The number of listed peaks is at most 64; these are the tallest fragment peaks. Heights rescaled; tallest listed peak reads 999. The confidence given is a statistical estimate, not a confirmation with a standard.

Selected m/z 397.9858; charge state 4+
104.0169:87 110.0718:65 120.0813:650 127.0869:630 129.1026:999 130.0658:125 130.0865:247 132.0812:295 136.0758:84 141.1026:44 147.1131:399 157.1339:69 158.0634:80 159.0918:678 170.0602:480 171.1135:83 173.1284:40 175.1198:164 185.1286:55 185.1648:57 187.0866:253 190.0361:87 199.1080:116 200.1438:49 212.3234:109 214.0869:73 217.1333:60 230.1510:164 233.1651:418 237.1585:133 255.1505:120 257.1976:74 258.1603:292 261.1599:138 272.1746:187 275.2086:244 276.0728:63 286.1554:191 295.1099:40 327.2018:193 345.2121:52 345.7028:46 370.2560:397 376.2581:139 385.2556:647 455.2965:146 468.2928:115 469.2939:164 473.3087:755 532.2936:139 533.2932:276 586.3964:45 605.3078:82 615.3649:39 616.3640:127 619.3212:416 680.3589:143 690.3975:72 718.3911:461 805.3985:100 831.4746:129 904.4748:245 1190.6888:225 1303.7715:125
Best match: VWIYRGEVLPTKK - 0.98
Modified residues: none | Formula: C76H121N19O18 | Calculated mass: 1587.9137 Da | Protein's organism: Bacillus subtilis | Neutral mass: 1587.914 Da
Ion assignments: 129.1026 = y1-H2O, 130.0865 = y1-NH3, 136.0758 = imm Y, 147.1131 = y1, 159.0918 = imm W, 237.1585 = y4++, 257.1976 = y2-H2O, 258.1603 = a2, 272.1746 = y7+++, 275.2086 = y2, 286.1554 = b2, 327.2018 = int. PTK, 376.2581 = y3, 455.2965 = y4-H2O, 473.3087 = y4, 586.3964 = y5, 718.3911 = b5, 904.4748 = b7, 1190.6888 = y10, 1303.7715 = y11

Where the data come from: The sample derives from Bacillus subtilis subsp. subtilis str. 168. Sample details: strain: 168. The digesting enzyme was trypsin. Spectra from Q Exactive.